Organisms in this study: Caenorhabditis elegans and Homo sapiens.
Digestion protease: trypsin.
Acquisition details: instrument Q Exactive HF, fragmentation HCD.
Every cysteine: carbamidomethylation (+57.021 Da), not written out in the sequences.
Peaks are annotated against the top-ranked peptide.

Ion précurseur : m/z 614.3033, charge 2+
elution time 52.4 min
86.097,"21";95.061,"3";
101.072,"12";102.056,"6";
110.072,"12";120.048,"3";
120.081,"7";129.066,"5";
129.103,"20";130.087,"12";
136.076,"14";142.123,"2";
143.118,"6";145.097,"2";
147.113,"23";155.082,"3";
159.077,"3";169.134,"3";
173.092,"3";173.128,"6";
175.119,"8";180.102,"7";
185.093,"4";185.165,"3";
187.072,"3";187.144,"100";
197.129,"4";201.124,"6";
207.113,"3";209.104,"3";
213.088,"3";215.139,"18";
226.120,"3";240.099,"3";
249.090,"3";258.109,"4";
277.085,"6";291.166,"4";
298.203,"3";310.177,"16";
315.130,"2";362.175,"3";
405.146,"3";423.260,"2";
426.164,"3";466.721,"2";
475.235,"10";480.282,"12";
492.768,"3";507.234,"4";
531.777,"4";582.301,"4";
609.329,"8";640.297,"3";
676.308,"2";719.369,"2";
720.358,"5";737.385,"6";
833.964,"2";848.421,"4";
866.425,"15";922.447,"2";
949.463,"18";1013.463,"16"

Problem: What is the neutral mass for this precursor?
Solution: It comes to 1226.592 Da, via (m/z − 1.00728) × 2.

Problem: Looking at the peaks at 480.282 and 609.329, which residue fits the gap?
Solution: They sit 129.047 apart, and that matches glutamate (E) (residue mass 129.043).

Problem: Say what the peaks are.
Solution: y1 +K 147.11, y2 +Y 310.18, y3 +L 423.26, y4 +G 480.28, y5 +E 609.33, y6 +Q 737.39, y7 +E 866.43, y8 +M[Oxidation] 1013.46, y8^2 507.23, b2 +TL 215.14, b3 +M[Oxidation] 362.18, y1-18 129.10, y1-17 130.09, y6-18 719.37, y6-17 720.36, y7-18 848.42, y8-64 949.46, y8-64^2 475.24, b2-18 197.13, a2 187.14, p-64^2 582.30, int. EG-28 159.08, int. EG 187.07, int. EQ-18 240.10, int. M[Oxidation]E-28 249.09, int. EQ 258.11, int. M[Oxidation]E 277.09, int. QEG 315.13, int. M[Oxidation]EQ 405.15, immonium L/I 86.10, immonium Q 101.07, immonium E 102.06, immonium Y 136.08

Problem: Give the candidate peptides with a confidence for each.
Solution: TLM[Oxidation]EQEGLYK
Probability correct: 0.99